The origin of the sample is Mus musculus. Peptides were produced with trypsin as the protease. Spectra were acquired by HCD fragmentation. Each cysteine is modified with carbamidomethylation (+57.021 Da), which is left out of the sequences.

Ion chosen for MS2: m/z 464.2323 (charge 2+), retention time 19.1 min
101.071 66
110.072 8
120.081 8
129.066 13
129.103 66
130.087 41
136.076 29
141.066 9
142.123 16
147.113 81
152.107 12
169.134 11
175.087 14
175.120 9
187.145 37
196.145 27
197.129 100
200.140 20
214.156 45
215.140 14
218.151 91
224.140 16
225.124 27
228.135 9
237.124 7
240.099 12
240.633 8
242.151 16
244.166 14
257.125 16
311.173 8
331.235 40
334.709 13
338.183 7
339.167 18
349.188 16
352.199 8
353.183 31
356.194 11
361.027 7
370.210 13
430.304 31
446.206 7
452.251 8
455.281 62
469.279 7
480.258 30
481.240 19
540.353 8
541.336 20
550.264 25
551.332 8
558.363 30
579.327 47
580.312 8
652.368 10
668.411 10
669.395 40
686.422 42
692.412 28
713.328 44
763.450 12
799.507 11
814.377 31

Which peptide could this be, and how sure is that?
LTYSNW(+15.99)K
Probability correct: 90%
Next best: n/a

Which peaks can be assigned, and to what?
b2-H2O at 197.13; y1 at 147.11; y1-H2O at 129.10; y5 at 713.33; y1-NH3 at 130.09; a2 at 187.15; y6 at 814.38; Y immonium at 136.08; y4 at 550.26; y2 at 349.19; b2 at 215.14; y3-NH3 at 446.21

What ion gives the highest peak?
Ion: b2-H2O. m/z: 197.129. Corresponds to the first 2 residues (LT), charge 1+ after loss of water.

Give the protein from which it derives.
Mannose-binding protein A (Mbl1, P39039), residues 194 to 200.

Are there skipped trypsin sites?
Zero.